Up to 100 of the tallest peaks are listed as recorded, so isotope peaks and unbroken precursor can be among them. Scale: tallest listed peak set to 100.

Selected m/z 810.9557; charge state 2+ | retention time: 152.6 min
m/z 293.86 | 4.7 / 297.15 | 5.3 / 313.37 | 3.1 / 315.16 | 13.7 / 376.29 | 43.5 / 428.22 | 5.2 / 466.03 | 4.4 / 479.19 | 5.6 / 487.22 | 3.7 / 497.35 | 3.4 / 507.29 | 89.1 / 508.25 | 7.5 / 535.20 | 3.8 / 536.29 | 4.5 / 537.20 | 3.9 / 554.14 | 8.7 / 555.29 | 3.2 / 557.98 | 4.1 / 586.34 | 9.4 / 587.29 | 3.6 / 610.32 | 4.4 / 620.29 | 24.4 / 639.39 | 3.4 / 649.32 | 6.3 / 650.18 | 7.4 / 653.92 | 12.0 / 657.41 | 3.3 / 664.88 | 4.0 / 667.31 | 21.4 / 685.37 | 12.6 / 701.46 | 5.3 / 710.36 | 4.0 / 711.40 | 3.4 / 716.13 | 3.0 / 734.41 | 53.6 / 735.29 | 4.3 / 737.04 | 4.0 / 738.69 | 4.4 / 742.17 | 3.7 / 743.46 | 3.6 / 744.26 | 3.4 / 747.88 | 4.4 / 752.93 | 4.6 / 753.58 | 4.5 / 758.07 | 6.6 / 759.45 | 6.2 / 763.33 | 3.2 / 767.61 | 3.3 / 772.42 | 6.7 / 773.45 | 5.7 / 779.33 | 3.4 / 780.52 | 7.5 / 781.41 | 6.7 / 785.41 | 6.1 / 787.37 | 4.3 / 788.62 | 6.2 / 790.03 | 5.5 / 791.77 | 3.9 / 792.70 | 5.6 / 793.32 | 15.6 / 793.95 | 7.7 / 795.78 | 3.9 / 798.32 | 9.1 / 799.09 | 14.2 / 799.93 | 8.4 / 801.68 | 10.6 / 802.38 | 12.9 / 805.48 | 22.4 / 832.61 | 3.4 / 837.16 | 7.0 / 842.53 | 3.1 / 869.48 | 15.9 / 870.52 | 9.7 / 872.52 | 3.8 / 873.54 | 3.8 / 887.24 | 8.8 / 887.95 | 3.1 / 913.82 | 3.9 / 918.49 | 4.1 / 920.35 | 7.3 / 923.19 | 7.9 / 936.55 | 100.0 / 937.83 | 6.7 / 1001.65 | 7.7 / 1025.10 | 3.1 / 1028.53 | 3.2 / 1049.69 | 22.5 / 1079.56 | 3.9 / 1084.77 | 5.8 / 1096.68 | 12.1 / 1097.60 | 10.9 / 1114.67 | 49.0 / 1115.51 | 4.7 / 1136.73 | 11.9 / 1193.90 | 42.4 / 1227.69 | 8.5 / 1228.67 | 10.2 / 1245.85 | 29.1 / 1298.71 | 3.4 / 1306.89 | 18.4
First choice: NSILGSIMANIMK[TMT6plex], probability 0.99
Mods: a TMT 6/10/11-plex tag on K13 | Calculated monoisotopic mass: 1619.8942 Da | Precursor error: +1.6 ppm | Intensity explained: 63% | Cleavages seen: 10 of 12 | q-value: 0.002 | Source protein: arginine--tRNA ligase (PAPYR_3916, A0ABQ8UKX4) | Taxon: Paratrimastix pyriformis | Residues whose order the peaks leave open: N1-I3
Peaks accounted for: 297.15 -> b3-H2O, 315.16 -> b3, 376.29 -> y1, 428.22 -> b4, 507.29 -> y2, 508.25 -> y2 13C, 620.29 -> y3, 653.92 -> y10^2+, 667.31 -> b7-H2O, 685.37 -> b7, 734.41 -> y4, 735.29 -> y4 13C, 798.32 -> b8-H2O, 805.48 -> y5, 869.48 -> b9-H2O, 887.24 -> b9, 936.55 -> y6, 1001.65 -> b10, 1049.69 -> y7, 1096.68 -> b11-H2O, 1114.67 -> b11, 1115.51 -> b11 13C, 1136.73 -> y8, 1193.90 -> y9, 1227.69 -> b12-H2O, 1228.67 -> b12-NH3, 1245.85 -> b12, 1306.89 -> y10

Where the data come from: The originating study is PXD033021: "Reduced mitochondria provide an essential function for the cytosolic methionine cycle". Species of origin: Paratrimastix pyriformis. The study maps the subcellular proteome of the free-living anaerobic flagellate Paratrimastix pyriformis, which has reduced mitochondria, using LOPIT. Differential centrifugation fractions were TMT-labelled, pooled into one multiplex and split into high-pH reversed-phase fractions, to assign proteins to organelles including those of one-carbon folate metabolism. Conditions of this sample: material: cells; tmt channels: differential centrifugation subcellular fractions (LOPIT). The protease used was trypsin. How were the spectra acquired? On Orbitrap Fusion, using CID. MS2 resolution: low (0.5 m/z tolerance).